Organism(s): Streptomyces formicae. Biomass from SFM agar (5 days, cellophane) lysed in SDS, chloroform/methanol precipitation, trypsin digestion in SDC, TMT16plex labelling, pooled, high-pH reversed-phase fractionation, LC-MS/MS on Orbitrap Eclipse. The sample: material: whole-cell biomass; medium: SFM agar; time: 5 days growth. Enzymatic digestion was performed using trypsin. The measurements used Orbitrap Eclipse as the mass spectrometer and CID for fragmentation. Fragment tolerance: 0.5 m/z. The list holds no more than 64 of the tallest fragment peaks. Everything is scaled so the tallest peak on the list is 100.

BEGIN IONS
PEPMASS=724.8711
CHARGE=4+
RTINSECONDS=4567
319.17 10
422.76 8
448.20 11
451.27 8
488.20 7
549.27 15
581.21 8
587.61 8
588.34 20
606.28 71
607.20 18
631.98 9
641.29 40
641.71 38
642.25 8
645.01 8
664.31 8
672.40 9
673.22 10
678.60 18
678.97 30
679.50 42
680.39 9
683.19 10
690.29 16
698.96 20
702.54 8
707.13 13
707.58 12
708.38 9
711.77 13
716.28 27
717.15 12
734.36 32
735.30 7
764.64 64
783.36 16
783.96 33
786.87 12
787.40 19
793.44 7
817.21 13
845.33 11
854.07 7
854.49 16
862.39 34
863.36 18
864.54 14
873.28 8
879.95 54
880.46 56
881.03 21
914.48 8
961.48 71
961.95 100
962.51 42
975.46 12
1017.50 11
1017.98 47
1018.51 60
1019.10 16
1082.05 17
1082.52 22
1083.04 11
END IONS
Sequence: (tmtpro)-YLVNAGQLQHGSWYLQQGTEGSR
How sure: very high
Molecular formula: C122[13C]7H195N35[15N]2O39
Calculated mass: 2895.4588 Da
Precursor error: -1.2 ppm
Bonds covered: 10 of 22
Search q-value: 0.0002
Protein: Myo-inositol 2-dehydrogenase (KY5_0161c, A0A291Q0G0)
Residues: 555-577
Taxon: Streptomyces formicae
Precursor neutral mass: 2895.455 Da
Residues whose order the peaks leave open: Y1-L2, V3-S12, G21-R23
Fragment matches:
* 961.95 = b14++
* 606.28 = y6
* 1018.51 = b15++
* 880.46 = b13++
* 862.39 = y8
* 734.36 = y7
* 716.28 = y7-H2O
* 1082.52 = b16++
* 588.34 = y6-H2O
* 787.40 = b12++
* 607.20 = y6 isotope
* 863.36 = y8 isotope
* 549.27 = y5
* 975.46 = y9
* 717.15 = y7-H2O isotope
* 448.20 = y4
* 845.33 = y8-NH3
* 319.17 = y3
* 581.21 = b2
* 488.20 = y9++
* 735.30 = y7 isotope